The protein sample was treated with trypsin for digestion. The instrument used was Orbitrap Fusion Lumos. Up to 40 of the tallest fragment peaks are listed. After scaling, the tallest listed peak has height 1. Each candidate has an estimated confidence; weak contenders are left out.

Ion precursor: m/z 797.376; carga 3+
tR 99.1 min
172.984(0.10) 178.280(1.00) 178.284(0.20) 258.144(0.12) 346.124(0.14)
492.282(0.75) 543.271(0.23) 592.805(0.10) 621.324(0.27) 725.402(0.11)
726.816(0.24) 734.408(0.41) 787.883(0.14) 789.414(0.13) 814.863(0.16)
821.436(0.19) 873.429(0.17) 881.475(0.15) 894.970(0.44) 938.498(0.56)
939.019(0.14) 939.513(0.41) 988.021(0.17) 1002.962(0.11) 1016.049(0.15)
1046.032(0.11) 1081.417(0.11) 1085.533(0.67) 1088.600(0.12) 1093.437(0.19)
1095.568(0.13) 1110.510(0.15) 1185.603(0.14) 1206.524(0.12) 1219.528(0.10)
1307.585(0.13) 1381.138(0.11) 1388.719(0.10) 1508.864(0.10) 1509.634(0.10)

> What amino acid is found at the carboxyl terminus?
K, lysine.

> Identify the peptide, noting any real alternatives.
GISEEEATEM(+15.99)IVM(+15.99)GFIEPFTK (confidence 0.99)

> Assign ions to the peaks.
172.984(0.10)[unknown] 178.280(1.00)[unknown] 178.284(0.20)[unknown] 258.144(0.12)[b3+] 346.124(0.14)[int. SEE]
492.282(0.75)[y4+] 543.271(0.23)[y9++] 592.805(0.10)[y10++] 621.324(0.27)[y5+] 725.402(0.11)[unknown]
726.816(0.24)[unknown] 734.408(0.41)[y6+] 787.883(0.14)[unknown] 789.414(0.13)[unknown] 814.863(0.16)[unknown]
821.436(0.19)[unknown] 873.429(0.17)[y15++] 881.475(0.15)[y7+] 894.970(0.44)[unknown] 938.498(0.56)[y8+]
939.019(0.14)[unknown] 939.513(0.41)[unknown] 988.021(0.17)[unknown] 1002.962(0.11)[unknown] 1016.049(0.15)[unknown]
1046.032(0.11)[unknown] 1081.417(0.11)[unknown] 1085.533(0.67)[y9+] 1088.600(0.12)[unknown] 1093.437(0.19)[b10+]
1095.568(0.13)[unknown] 1110.510(0.15)[y19++] 1185.603(0.14)[unknown] 1206.524(0.12)[b11+] 1219.528(0.10)[unknown]
1307.585(0.13)[unknown] 1381.138(0.11)[unknown] 1388.719(0.10)[unknown] 1508.864(0.10)[unknown] 1509.634(0.10)[b14+]

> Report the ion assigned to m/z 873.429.
Assignment for m/z 873.429: y15++, i.e. the last 15 residues (ATEMIVMGFIEPFTK), charge 2+.

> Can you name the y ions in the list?
y4, y5, y6, y7, y8, y9, y10, y15 and y19.

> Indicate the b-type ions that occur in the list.
b3, b10, b11 and b14.